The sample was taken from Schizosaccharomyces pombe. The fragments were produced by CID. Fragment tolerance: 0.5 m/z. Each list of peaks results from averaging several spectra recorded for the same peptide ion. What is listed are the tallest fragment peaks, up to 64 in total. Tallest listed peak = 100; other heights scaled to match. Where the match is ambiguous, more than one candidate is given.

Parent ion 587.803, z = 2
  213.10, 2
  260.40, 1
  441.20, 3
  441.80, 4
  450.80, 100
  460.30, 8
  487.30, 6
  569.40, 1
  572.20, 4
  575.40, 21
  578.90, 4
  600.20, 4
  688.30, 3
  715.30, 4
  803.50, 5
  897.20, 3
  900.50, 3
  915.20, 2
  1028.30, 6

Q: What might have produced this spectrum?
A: Q(pyro)YPDLDSILK
Match probability: 99%

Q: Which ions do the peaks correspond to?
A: 441.80 y8-H2O²⁺ | 450.80 y8²⁺ | 460.30 y4 | 487.30 b4 | 572.20 a5 | 575.40 y5 | 578.90 parent-H2O²⁺ | 600.20 b5 | 688.30 y6 | 715.30 b6 | 803.50 y7 | 897.20 b8-H2O | 900.50 y8 | 915.20 b8 | 1028.30 b9

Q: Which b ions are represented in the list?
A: b4, b5, b6, b8 and b9.

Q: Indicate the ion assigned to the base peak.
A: m/z 450.80: y8²⁺, the last 8 residues (PDLDSILK), charge 2+.